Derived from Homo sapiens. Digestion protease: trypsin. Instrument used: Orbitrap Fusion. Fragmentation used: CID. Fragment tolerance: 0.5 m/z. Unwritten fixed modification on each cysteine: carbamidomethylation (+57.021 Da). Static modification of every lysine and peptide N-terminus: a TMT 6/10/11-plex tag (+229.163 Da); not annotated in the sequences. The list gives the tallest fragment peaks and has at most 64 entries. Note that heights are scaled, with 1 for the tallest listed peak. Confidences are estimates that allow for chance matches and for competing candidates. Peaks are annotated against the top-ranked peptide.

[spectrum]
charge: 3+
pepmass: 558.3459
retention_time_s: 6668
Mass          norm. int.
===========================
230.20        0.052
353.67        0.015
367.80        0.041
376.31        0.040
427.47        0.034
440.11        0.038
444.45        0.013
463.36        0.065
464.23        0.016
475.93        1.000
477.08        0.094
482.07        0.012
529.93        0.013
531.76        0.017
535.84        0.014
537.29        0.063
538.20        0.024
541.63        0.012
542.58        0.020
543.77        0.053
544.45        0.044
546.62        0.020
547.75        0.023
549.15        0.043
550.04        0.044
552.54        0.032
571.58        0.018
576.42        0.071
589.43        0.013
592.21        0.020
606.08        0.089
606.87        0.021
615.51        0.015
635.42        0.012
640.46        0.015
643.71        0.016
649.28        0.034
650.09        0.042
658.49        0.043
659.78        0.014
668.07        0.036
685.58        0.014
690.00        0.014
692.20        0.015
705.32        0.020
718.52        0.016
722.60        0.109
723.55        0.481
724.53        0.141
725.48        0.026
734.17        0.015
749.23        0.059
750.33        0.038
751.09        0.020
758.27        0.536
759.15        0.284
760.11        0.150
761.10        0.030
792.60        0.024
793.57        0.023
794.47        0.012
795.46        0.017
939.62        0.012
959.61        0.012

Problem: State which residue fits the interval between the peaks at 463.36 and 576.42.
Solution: The gap equals 113.06 and corresponds to leucine or isoleucine (L/I), which has a residue mass of 113.08.

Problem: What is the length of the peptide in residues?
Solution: Its length is 8 residues.

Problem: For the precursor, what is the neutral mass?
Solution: The value is 1672.016 Da, the product of (m/z − 1.00728) and 3.

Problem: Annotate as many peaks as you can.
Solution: 367.80 = b2²⁺; 376.31 = y1; 463.36 = y2; 464.23 = y2 13C; 475.93 = b4²⁺; 552.54 = p-H2O³⁺; 576.42 = y3; 606.08 = b6²⁺; 723.55 = y4; 724.53 = y4 13C

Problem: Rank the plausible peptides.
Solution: FKTDFLSK (0.99)